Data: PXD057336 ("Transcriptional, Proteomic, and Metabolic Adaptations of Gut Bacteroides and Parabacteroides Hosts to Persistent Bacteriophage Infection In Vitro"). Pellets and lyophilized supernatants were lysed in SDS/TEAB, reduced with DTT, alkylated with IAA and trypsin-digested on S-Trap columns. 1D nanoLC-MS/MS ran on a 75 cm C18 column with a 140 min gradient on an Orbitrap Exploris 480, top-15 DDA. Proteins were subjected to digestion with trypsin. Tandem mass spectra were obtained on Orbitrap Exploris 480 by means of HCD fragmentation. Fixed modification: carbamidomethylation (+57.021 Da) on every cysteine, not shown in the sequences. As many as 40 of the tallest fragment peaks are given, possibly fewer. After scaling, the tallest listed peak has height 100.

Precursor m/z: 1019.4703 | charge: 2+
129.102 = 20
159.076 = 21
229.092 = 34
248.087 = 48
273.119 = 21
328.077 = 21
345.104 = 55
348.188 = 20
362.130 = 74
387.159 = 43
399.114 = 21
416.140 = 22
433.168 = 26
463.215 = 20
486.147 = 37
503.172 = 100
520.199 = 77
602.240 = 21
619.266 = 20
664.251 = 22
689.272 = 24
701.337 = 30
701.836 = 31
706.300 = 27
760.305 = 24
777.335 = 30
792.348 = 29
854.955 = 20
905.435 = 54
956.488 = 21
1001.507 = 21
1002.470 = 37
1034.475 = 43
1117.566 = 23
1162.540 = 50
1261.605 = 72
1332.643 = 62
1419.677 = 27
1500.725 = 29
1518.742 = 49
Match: VGDNYDKIEQVASVSANND
Assignment confidence: 99%
Alternatives: -
Molecular formula: C84H132N24O35; Precursor mass error: -1.3 ppm; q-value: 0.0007; Cleavage: one end was not made by the enzyme; Order not shown by the fragments: V1-D6, N18-D19
Fragment annotation: {"a2": 129.102, "internal AS": 159.076, "internal NN": 229.092, "y2": 248.087, "internal SAN": 273.119, "y3-NH3": 345.104, "y3": 362.130, "internal SANN": 387.159, "y4-NH3": 416.140, "y4": 433.168, "y5-NH3": 503.172, "y5": 520.199, "y6-NH3": 602.240, "y6": 619.266, "b6": 664.251, "y7-NH3": 689.272, "b13-H2O++": 701.337, "b13-H2O++ isotope": 701.836, "y7": 706.300, "y8-NH3": 760.305, "y8": 777.335, "b7": 792.348, "b8": 905.435, "b9": 1034.475, "b10": 1162.540, "b11": 1261.605, "b12": 1332.643, "b13": 1419.677, "b14-H2O": 1500.725, "b14": 1518.742}